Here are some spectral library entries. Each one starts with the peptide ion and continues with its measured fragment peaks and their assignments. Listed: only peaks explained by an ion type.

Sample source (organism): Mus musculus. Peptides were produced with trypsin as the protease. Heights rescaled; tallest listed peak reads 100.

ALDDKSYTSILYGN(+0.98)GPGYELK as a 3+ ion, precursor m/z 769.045
136.076: 100 imm Y
935.446: 69 y9
763.398: 64 y7
1098.510: 56 y10
1094.539: 34 b10
981.450: 32 b9
129.102: 29 y1-H2O
963.440: 24 b9-H2O
878.426: 22 y8
157.133: 22 a2
147.113: 20 y1
706.380: 15 y6
185.129: 15 b2
237.123: 15 int. YT-CO
249.160: 13 int. LY-CO
1076.522: 13 b10-H2O
1211.604: 13 y11
1080.499: 12 y10-H2O
265.118: 12 int. YT
1207.622: 10 b11
482.224: 9 b9-H2O²⁺
130.086: 9 y1-NH3
260.196: 9 y2
389.239: 8 y3
201.123: 8 int. SI
173.128: 8 int. SI-CO
221.092: 7 int. YG
894.425: 7 b8
371.229: 7 y3-H2O
447.189: 6 int. PGYE
199.180: 6 int. IL-CO
293.113: 6 int. YE
549.759: 6 y10²⁺
543.277: 5 b5
277.155: 5 int. LY
538.768: 5 b10-H2O²⁺
227.175: 5 int. IL
552.304: 5 y4
336.118: 5 int. YGN(+0.98)
How sure: 99%

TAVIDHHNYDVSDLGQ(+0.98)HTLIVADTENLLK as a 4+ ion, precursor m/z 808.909
173.092: 100 b2
145.097: 89 a2
129.102: 61 y1-H2O
136.076: 55 imm Y
110.072: 54 imm H
1002.548: 53 y9
903.480: 45 y8
584.260: 41 b10²⁺ M+1
1115.634: 40 y10
583.763: 38 b10²⁺
272.161: 31 b3
832.446: 29 y7
147.113: 28 y1
717.420: 24 y6
1228.723: 22 y11
244.165: 22 y4²⁺
260.196: 20 y2
984.523: 19 y18²⁺
1329.753: 17 y12
668.970: 16 b18³⁺
201.122: 16 int. ID-CO
199.179: 16 int. LI-CO
1059.511: 15 b19²⁺
1050.489: 15 b19-H2O²⁺
102.055: 15 imm E
215.139: 15 int. TL
130.086: 15 y1-NH3
994.446: 15 b18-NH3²⁺
229.117: 14 int. ID
1165.566: 14 b21²⁺
227.175: 14 int. LI
1091.552: 13 y20²⁺
1116.042: 13 b20²⁺
1020.843: 13 y27³⁺
633.308: 13 b11²⁺
487.320: 13 y4
635.287: 13 b17³⁺
286.139: 13 int. DLG
How sure: 85%

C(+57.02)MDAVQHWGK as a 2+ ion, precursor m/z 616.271
129.102: 100 y1-H2O
110.072: 77 imm H
940.462: 63 y8
133.043: 53 a1
264.083: 52 a2
390.213: 46 y3
407.105: 41 b3
527.272: 37 y4
147.113: 36 y1
204.134: 32 y2
825.443: 26 y7
130.086: 24 y1-NH3
638.307: 21 y5-NH3
292.078: 20 b2
159.092: 20 imm W
655.334: 18 y5
478.138: 18 b4
754.399: 16 y6
101.071: 15 imm Q
How sure: 99%

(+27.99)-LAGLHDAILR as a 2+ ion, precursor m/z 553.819
362.708: 100 y6²⁺
724.409: 91 y6
110.072: 81 imm H
587.351: 73 y5
270.145: 68 b3
175.119: 54 y1
213.123: 47 b2
472.324: 41 y4
894.514: 23 y8
447.760: 22 y8²⁺
544.813: 21 prec-H2O²⁺
837.489: 13 y7
635.312: 13 b6
143.118: 12 int. GL-CO
253.093: 12 int. HD
419.250: 11 y7²⁺
819.433: 10 b8
288.202: 10 y2
483.277: 10 y9²⁺
158.092: 9 y1-NH3
171.112: 9 int. GL
706.351: 9 b7
437.216: 8 int. LHDA
520.287: 8 b5
271.177: 7 y2-NH3
185.128: 6 a2
How sure: 90%